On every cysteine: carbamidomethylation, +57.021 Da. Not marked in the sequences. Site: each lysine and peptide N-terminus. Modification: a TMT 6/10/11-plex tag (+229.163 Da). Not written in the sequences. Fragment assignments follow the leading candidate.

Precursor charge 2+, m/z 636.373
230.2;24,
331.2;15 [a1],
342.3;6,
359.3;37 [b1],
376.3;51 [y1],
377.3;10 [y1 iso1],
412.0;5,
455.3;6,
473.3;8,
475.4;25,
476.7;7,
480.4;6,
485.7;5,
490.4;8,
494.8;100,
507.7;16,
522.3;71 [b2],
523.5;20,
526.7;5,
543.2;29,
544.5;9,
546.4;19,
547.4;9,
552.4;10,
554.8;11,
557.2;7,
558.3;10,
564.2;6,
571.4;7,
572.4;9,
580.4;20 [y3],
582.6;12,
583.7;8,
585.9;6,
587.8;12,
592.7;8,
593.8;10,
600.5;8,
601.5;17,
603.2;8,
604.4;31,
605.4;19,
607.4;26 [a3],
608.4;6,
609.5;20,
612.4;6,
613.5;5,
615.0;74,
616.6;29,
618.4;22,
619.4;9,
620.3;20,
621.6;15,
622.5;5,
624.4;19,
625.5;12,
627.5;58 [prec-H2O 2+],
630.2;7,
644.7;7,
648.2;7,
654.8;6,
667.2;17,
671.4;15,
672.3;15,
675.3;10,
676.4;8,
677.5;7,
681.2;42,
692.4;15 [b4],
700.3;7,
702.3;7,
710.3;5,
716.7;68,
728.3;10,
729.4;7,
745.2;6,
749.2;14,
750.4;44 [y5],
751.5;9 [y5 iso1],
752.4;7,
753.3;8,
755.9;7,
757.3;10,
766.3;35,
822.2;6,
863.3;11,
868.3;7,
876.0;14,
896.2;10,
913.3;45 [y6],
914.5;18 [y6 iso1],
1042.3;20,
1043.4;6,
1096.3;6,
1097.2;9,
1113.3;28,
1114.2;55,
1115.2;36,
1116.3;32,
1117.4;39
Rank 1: EYIGGFK 0.95
Calculated monoisotopic mass: 1270.7327 Da
Explained intensity: 24%
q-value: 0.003
From protein: Endonuclease/exonuclease/phosphatase family domain-containing protein 1 (EEPD1, Q7L9B9)
Protein positions: 69-75
Organism: Homo sapiens

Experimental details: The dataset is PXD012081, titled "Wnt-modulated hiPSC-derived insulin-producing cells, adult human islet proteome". Organism: Homo sapiens. The sample: run type: fraction series; material: hiPSC-derived pancreatic endocrine cells and adult pancreatic islets (mixed in TMT pool); extract: basic pH reversed-phase peptide fraction. Protein digestion was performed with trypsin. For these measurements the instrument was Orbitrap Fusion and fragmentation was done by CID. Expect fragment mass errors of up to 0.5 m/z.